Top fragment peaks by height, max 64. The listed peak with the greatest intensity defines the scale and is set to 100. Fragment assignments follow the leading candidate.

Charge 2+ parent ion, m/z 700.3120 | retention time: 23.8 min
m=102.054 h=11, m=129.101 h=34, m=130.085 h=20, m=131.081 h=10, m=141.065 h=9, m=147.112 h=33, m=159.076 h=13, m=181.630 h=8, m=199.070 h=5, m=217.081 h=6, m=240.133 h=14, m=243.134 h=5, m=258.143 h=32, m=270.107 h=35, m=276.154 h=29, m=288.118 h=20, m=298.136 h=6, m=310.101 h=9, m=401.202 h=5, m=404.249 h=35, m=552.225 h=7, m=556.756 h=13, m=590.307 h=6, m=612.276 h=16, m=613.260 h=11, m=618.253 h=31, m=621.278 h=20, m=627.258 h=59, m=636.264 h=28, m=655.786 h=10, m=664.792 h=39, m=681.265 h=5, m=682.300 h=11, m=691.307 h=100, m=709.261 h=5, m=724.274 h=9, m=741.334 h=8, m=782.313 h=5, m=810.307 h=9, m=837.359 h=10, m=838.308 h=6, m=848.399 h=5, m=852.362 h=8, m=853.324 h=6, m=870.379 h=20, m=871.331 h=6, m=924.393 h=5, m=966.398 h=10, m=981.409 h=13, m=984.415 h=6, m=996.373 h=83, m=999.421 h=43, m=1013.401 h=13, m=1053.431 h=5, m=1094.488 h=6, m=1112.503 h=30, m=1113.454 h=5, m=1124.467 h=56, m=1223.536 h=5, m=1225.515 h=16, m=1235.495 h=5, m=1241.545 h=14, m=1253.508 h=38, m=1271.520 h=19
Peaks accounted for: 102.054 imm. E, 129.101 y1-18, 130.085 y1-17, 131.081 a2, 141.065 b2-18, 147.112 y1, 159.076 b2, 199.070 internal-SE-18, 217.081 internal-SE, 243.134 internal-EL, 258.143 y2-18, 270.107 b3-18, 276.154 y2, 288.118 b3, 401.202 b4, 404.249 y3, 556.756 y9^2, 590.307 y5, 612.276 y10-18^2, 618.253 b11-18^2, 621.278 y10^2, 627.258 b11^2, 655.786 y11-18^2, 664.792 y11^2, 691.307 parent-18^2, 741.334 y6, 782.313 a7, 810.307 b7, 852.362 y7-18, 870.379 y7, 981.409 y8-18, 996.373 b9, 999.421 y8, 1094.488 y9-18, 1112.503 y9, 1124.467 b10, 1223.536 y10-18, 1225.515 a11, 1235.495 b11-18, 1241.545 y10, 1253.508 b11
Best candidate: ASELEEEADKEK, carrying a sodium ion in place of a proton (+21.982 Da) at an undetermined site, probability 0.90
Protein match: DEAD-box ATP-dependent RNA helicase 35 (RH35, Q9LU46)
Precursor neutral mass: 1398.609 Da

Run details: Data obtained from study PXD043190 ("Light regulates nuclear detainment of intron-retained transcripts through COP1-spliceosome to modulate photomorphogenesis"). Sample organism: Arabidopsis thaliana. Experimental condition: genotype: DCS2 overexpression (YFP tag); treatment: immunoprecipitation bait DCS2 (YFP tag). The digesting enzyme was trypsin. Note that the data were acquired on Orbitrap Fusion with HCD fragmentation.